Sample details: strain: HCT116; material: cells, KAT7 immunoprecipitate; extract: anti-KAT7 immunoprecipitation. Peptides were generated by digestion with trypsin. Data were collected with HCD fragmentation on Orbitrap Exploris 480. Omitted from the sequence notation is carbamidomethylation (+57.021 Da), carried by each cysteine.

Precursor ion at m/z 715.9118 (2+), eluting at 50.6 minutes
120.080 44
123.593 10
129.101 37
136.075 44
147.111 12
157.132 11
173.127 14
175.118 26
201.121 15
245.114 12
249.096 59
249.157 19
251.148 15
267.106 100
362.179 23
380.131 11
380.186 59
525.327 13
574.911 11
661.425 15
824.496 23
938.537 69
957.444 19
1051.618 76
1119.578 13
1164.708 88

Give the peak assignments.
| m/z | ion |
|---|---|
| 175.12 | y1 |
| 661.43 | y5 |
| 824.50 | y6 |
| 938.54 | y7 |
| 1051.62 | y8 |
| 1164.71 | y9 |
| 267.11 | b2 |
| 380.19 | b3 |
| 249.10 | b2-H2O |
| 362.18 | b3-H2O |
| 251.15 | int. HL |
| 120.08 | Imm-F |
| 136.08 | Imm-Y |

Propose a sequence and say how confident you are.
EHLINYIIFLR (0.99)

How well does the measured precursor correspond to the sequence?
From the calculated m/z, 715.9114, an error of +0.6 ppm follows.

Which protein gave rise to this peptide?
Transmembrane protein 41B (TMEM41B, Q5BJD5), residues 195 to 205.

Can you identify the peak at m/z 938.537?
m/z 938.537 is assigned as y7, that is, the last 7 residues (NYIIFLR), charge 1+.

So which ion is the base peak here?
You are looking at b2 at m/z 267.106, which corresponds to the first 2 residues (EH), charge 1+.